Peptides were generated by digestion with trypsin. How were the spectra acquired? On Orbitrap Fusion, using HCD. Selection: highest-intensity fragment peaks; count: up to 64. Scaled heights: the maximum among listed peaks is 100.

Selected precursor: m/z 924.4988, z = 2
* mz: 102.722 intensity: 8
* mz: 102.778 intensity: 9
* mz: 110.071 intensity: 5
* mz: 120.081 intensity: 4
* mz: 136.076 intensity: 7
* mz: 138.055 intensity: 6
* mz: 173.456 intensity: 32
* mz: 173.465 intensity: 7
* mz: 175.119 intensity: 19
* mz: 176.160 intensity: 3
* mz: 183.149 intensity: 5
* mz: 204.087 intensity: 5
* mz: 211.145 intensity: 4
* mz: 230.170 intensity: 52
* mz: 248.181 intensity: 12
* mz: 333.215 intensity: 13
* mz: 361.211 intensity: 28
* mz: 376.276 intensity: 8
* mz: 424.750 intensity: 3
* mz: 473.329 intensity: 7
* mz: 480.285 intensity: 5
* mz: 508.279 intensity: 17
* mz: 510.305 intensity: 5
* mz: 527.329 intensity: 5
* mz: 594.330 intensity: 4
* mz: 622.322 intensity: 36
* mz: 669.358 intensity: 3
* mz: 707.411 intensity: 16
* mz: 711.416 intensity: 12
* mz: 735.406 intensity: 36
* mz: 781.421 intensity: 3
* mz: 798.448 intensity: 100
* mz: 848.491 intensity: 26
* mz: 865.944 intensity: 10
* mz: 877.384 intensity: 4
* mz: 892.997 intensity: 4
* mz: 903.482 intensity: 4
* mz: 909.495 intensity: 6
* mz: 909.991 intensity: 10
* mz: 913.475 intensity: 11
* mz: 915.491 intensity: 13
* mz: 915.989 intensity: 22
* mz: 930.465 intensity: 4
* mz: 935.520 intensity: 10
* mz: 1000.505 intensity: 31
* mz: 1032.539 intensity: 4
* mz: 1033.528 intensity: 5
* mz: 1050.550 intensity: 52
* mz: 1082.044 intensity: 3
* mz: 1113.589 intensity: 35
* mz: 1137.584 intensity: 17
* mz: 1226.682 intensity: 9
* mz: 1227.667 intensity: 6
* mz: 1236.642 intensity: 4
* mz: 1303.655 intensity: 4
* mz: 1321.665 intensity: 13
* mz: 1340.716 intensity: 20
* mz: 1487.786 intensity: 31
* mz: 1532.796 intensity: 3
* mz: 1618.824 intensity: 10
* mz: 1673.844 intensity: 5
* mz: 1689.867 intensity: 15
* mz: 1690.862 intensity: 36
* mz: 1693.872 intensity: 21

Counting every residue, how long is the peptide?
15 amino acid residues.

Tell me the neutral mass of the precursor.
With 1.00728 as the proton mass, (m/z − 1.00728) × 2 = 1846.983 Da.

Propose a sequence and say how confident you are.
* (tmt)-MFNIISDSPSPIAAR - 0.99

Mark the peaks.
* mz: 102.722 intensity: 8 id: n/a
* mz: 102.778 intensity: 9 id: n/a
* mz: 110.071 intensity: 5 id: n/a
* mz: 120.081 intensity: 4 id: imm F
* mz: 136.076 intensity: 7 id: n/a
* mz: 138.055 intensity: 6 id: n/a
* mz: 173.456 intensity: 32 id: n/a
* mz: 173.465 intensity: 7 id: n/a
* mz: 175.119 intensity: 19 id: y1
* mz: 176.160 intensity: 3 id: n/a
* mz: 183.149 intensity: 5 id: PI-28 internal
* mz: 204.087 intensity: 5 id: n/a
* mz: 211.145 intensity: 4 id: PI internal
* mz: 230.170 intensity: 52 id: tag ion
* mz: 248.181 intensity: 12 id: n/a
* mz: 333.215 intensity: 13 id: a1
* mz: 361.211 intensity: 28 id: b1
* mz: 376.276 intensity: 8 id: n/a
* mz: 424.750 intensity: 3 id: n/a
* mz: 473.329 intensity: 7 id: n/a
* mz: 480.285 intensity: 5 id: a2
* mz: 508.279 intensity: 17 id: b2
* mz: 510.305 intensity: 5 id: y5-17
* mz: 527.329 intensity: 5 id: y5
* mz: 594.330 intensity: 4 id: a3
* mz: 622.322 intensity: 36 id: b3
* mz: 669.358 intensity: 3 id: n/a
* mz: 707.411 intensity: 16 id: a4
* mz: 711.416 intensity: 12 id: y7
* mz: 735.406 intensity: 36 id: b4
* mz: 781.421 intensity: 3 id: y8-17
* mz: 798.448 intensity: 100 id: y8
* mz: 848.491 intensity: 26 id: b5
* mz: 865.944 intensity: 10 id: n/a
* mz: 877.384 intensity: 4 id: n/a
* mz: 892.997 intensity: 4 id: n/a
* mz: 903.482 intensity: 4 id: n/a
* mz: 909.495 intensity: 6 id: n/a
* mz: 909.991 intensity: 10 id: n/a
* mz: 913.475 intensity: 11 id: y9
* mz: 915.491 intensity: 13 id: p-18^2
* mz: 915.989 intensity: 22 id: p-17^2
* mz: 930.465 intensity: 4 id: n/a
* mz: 935.520 intensity: 10 id: b6
* mz: 1000.505 intensity: 31 id: y10
* mz: 1032.539 intensity: 4 id: b7-18
* mz: 1033.528 intensity: 5 id: b7-17
* mz: 1050.550 intensity: 52 id: b7
* mz: 1082.044 intensity: 3 id: n/a
* mz: 1113.589 intensity: 35 id: y11
* mz: 1137.584 intensity: 17 id: b8
* mz: 1226.682 intensity: 9 id: y12
* mz: 1227.667 intensity: 6 id: n/a
* mz: 1236.642 intensity: 4 id: n/a
* mz: 1303.655 intensity: 4 id: b10-18
* mz: 1321.665 intensity: 13 id: b10
* mz: 1340.716 intensity: 20 id: y13
* mz: 1487.786 intensity: 31 id: y14
* mz: 1532.796 intensity: 3 id: n/a
* mz: 1618.824 intensity: 10 id: n/a
* mz: 1673.844 intensity: 5 id: n/a
* mz: 1689.867 intensity: 15 id: n/a
* mz: 1690.862 intensity: 36 id: n/a
* mz: 1693.872 intensity: 21 id: n/a

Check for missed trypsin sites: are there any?
No site was missed.

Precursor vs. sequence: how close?
Calculated m/z 924.4980 implies an error of +0.9 ppm.

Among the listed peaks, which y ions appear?
y1, y5, y7, y8, y9, y10, y11, y12, y13 and y14.

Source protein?
Ras GTPase-activating protein 1 (RASA1, P20936), residues 914 to 928.